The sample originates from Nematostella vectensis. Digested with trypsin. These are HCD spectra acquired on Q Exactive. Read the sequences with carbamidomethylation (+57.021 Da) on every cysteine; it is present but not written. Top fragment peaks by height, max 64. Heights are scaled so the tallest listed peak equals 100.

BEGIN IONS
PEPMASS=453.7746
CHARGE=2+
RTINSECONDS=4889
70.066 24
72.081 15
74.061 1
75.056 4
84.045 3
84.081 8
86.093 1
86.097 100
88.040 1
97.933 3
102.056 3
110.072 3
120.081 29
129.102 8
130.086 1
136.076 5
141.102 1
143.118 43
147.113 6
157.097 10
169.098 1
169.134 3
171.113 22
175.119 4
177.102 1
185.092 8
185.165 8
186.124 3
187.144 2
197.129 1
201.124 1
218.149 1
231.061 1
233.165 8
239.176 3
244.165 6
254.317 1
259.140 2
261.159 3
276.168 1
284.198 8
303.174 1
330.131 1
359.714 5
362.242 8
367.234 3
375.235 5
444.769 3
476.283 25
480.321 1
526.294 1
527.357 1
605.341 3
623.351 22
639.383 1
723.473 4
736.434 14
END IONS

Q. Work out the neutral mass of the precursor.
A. Mass (neutral) 905.535 Da, computed as (m/z − 1.00728) × 2.

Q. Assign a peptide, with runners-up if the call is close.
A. GILFTVTR (confidence 99%)

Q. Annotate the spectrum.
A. [(72.081, "V immonium"), (74.061, "T immonium"), (86.097, "L/I immonium"), (120.081, "F immonium"), (143.118, "a2"), (171.113, "b2"), (175.119, "y1"), (201.124, "TV internal"), (233.165, "LF-CO internal"), (259.140, "y2-NH3"), (261.159, "LF internal"), (276.168, "y2"), (284.198, "b3"), (303.174, "y5-H2O^2+"), (359.714, "y6-H2O^2+"), (375.235, "y3"), (444.769, "parent-H2O^2+"), (476.283, "y4"), (605.341, "y5-H2O"), (623.351, "y5"), (736.434, "y6")]

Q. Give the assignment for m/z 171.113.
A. You are looking at b2 at m/z 171.113, which corresponds to the first 2 residues (GI), charge 1+.